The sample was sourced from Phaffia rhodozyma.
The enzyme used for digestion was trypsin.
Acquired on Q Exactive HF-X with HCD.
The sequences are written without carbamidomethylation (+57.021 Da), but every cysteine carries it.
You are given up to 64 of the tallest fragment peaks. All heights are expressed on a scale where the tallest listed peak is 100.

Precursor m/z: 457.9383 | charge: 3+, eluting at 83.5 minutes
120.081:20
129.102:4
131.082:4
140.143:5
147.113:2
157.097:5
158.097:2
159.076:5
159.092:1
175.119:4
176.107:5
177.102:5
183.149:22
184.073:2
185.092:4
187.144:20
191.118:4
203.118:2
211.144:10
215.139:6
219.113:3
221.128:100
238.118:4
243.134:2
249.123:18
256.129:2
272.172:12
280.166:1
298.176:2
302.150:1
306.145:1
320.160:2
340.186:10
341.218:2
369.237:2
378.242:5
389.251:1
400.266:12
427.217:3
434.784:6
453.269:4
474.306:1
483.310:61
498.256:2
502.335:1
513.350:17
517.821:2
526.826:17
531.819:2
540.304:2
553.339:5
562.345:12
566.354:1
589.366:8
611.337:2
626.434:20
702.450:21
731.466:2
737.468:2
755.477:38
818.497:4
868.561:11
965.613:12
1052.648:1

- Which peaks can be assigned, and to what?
  175.119 y1, 272.172 y2, 400.266 y3, 513.350 y4, 626.434 y5, 755.477 y6, 378.242 y6^2+, 868.561 y7, 434.784 y7^2+, 965.613 y8, 483.310 y8^2+, 1052.648 y9, 526.826 y9^2+, 562.345 y10^2+, 249.123 b2, 320.160 b3, 737.468 y6-H2O, 369.237 y6-H2O^2+, 474.306 y8-H2O^2+, 517.821 y9-H2O^2+, 553.339 y10-H2O^2+, 302.150 b3-H2O, 221.128 a2, 131.082 int(AS-CO), 157.097 int(SP-CO), 159.076 int(AS), 183.149 int(PI-CO), 185.092 int(SP), 191.118 int(FA-CO), 211.144 int(PI), 215.139 int(IE-CO), 219.113 int(FA), 238.118 int(ASP-H2O), 243.134 int(IE), 256.129 int(ASP), 280.166 int(SPI-H2O), 298.176 int(SPI), 306.145 int(FAS), 340.186 int(PIE), 427.217 int(SPIE), 453.269 int(PIEL), 566.354 int(PIELL), 120.081 imm(F)

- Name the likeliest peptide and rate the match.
  TFASPIELLKPR
ID confidence: very high

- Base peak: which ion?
  m/z 221.128 = a2; the first 2 residues (TF), charge 1+, minus CO.

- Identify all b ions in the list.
  b2 and b3.

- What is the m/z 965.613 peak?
  The ion y8 gives the peak at m/z 965.613; it corresponds to the last 8 residues (PIELLKPR), charge 1+.

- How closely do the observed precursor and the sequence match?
  m/z calculated: 457.9380. Resulting error: +0.6 ppm.